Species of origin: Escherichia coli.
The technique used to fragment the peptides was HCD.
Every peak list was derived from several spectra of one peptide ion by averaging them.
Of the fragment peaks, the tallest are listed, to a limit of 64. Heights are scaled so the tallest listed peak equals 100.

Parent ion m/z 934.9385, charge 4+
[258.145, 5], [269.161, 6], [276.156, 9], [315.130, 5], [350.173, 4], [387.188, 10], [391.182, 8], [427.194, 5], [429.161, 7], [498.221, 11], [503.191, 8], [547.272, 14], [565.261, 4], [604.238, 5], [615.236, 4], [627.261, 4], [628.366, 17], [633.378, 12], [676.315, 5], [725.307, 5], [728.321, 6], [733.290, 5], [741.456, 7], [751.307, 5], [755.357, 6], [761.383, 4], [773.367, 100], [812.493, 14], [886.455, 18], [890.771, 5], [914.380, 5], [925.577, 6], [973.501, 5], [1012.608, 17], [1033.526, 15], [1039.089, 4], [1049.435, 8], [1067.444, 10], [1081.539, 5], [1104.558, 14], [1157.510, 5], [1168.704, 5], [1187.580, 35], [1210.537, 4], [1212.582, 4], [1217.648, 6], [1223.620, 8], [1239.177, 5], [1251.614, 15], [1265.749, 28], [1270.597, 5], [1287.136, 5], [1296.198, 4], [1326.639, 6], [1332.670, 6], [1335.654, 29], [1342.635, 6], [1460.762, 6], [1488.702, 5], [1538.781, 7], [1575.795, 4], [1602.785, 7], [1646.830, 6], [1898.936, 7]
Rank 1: GQEGMTFSTQPAGAPDTDWLADKDIAFLPEGVDEK, 0.99
Modified residues: none
Explained intensity: 66%
Protein match: Toxin-antitoxin biofilm protein TabA (tabA, P0AF96)
Peaks accounted for:
- 258.145: y2-H2O
- 276.156: y2
- 315.130: b3
- 387.188: y7++
- 391.182: y3
- 429.161: int(PDTD)
- 498.221: int(PEGVD)
- 503.191: b5
- 547.272: y5
- 604.238: b6
- 615.236: int(PDTDW)
- 627.261: int(PEGVDE)
- 676.315: y6
- 728.321: int(PDTDWL)
- 733.290: b7-H2O
- 751.307: b7
- 755.357: y7-H2O
- 773.367: y7
- 886.455: y8
- 890.771: y25+++
- 973.501: y17++
- 1033.526: y9
- 1049.435: b10-H2O
- 1067.444: b10
- 1081.539: y19++
- 1104.558: y10
- 1187.580: y21++
- 1217.648: y11
- 1251.614: y23++
- 1287.136: y24++
- 1326.639: y25-H2O++
- 1332.670: y12
- 1335.654: y25++
- 1460.762: y13
- 1575.795: y14
- 1646.830: y15